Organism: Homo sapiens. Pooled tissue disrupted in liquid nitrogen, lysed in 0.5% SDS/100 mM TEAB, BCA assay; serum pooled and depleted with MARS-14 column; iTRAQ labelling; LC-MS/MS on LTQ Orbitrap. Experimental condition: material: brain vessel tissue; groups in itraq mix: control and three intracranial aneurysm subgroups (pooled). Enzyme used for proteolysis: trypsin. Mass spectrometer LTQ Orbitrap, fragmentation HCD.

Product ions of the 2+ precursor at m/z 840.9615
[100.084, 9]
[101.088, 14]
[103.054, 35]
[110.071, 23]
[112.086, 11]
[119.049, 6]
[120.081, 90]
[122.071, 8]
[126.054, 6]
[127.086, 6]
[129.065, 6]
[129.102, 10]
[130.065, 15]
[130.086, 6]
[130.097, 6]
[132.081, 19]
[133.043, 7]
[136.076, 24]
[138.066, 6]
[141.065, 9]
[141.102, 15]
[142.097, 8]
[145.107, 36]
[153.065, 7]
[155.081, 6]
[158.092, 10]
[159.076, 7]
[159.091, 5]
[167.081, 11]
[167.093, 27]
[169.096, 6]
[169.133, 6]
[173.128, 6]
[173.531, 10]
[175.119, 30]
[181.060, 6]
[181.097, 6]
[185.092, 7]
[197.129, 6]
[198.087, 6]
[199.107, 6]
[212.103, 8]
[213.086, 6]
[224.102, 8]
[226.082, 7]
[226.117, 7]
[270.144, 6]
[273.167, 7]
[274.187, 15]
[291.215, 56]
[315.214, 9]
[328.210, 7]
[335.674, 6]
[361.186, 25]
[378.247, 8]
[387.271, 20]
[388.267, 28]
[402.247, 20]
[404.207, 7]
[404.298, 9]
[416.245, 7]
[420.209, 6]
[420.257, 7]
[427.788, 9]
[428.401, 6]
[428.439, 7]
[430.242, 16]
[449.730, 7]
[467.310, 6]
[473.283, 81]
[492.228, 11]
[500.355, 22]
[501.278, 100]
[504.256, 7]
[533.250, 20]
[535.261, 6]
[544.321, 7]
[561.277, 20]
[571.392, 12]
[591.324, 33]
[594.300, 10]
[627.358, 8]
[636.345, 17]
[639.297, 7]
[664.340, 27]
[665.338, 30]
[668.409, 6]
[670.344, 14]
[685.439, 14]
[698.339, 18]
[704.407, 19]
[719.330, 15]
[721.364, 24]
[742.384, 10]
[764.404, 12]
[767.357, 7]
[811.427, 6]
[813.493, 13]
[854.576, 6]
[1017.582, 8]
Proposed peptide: [iTRAQ4plex]-LGE[Carbamidomethyl]YGFQNALIVR, fair, 75%
Peak annotations: 175.119 -> y1 +R; 274.187 -> y2 +V; 387.271 -> y3 +I; 500.355 -> y4 +L; 571.392 -> y5 +A; 685.439 -> y6 +N; 813.493 -> y7 +Q; 1017.582 -> y9 +GF; 315.214 -> b2 +[iTRAQ4plex]-LG; 501.278 -> b3 +E[Carbamidomethyl]; 664.340 -> b4 +Y; 721.364 -> b5 +G; 158.092 -> y1-NH3; 668.409 -> y6-NH3; 473.283 -> a3; 636.345 -> a4; 112.086 -> imm R-NH3; 120.081 -> imm F; 136.076 -> imm Y; 145.107 -> whole tag